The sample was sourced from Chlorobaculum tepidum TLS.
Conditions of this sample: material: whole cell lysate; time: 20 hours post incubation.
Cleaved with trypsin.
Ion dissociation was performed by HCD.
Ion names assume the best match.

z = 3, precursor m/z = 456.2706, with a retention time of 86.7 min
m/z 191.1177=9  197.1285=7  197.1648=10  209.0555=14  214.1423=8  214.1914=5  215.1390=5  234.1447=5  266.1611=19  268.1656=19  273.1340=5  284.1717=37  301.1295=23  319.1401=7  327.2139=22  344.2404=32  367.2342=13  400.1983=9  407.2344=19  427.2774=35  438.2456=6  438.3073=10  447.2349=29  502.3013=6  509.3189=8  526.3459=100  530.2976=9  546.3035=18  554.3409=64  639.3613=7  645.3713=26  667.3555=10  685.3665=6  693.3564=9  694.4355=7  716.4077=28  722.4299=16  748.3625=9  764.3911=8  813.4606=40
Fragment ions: 284.1717 y2; 447.2349 y3; 546.3035 y4; 645.3713 y5; 716.4077 y6; 813.4606 y7; 407.2344 y7²⁺; 327.2139 b3; 554.3409 b5; 722.4299 b7; 266.1611 y2-H2O; 438.2456 b4-NH3; 526.3459 a5; 694.4355 a7; 197.1285 internal VP; 268.1656 internal VPA; 273.1340 internal YH-CO; 301.1295 internal YH; 367.2342 internal VPAV; 400.1983 internal VYH; 530.2976 internal PAVVY; 667.3555 internal PAVVYH
Peptide: RLGQVPAVVYHK (prob. 99%)
Mods: none
Elemental formula: C63H103N19O15
Precursor error: +1.4 ppm
Source protein: Large ribosomal subunit protein bL25 (rplY, Q8KCQ1)
Location: 23-34
Organism: Chlorobaculum tepidum
Order taken from the database: R1-G3, Q4-V5, H11-K12